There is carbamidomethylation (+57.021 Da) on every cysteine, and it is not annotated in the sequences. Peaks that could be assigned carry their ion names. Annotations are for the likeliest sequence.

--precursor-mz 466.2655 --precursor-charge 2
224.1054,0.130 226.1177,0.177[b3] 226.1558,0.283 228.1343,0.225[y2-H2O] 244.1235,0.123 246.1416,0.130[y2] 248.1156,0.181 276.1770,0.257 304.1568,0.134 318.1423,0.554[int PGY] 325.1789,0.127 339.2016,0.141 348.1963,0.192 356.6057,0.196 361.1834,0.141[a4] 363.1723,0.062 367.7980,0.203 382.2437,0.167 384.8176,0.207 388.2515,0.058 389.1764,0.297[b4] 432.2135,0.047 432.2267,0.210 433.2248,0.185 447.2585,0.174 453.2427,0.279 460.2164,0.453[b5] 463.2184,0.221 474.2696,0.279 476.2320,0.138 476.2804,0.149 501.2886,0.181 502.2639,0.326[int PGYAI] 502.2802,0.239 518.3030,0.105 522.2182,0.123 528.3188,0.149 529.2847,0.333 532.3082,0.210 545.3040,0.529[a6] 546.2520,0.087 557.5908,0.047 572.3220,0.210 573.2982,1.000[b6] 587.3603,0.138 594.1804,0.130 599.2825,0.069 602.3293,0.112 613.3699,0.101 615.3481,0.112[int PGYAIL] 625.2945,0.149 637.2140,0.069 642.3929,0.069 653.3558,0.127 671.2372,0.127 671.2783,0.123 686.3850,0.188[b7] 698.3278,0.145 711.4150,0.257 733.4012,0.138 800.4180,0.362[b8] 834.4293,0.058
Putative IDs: {"APGYAILNL": "98%"}
Chemical formula: C44H70N10O12; Calculated mass: 930.5175 Da; Precursor mass error: -1.1 ppm; Explained intensity: 37%; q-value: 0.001; Protein match: TonB dependent receptor (CCNA_03615, A0A0H3CDK2); Neutral mass: 930.516 Da; Peptide ends: one end was not made by the enzyme

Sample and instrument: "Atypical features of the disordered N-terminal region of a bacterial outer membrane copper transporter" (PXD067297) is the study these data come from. Derived from Caulobacter vibrioides NA1000. Conditions of this sample: strain: NA1000; medium: PYE. The proteins had been digested by trypsin. These spectra were measured on timsTOF Pro.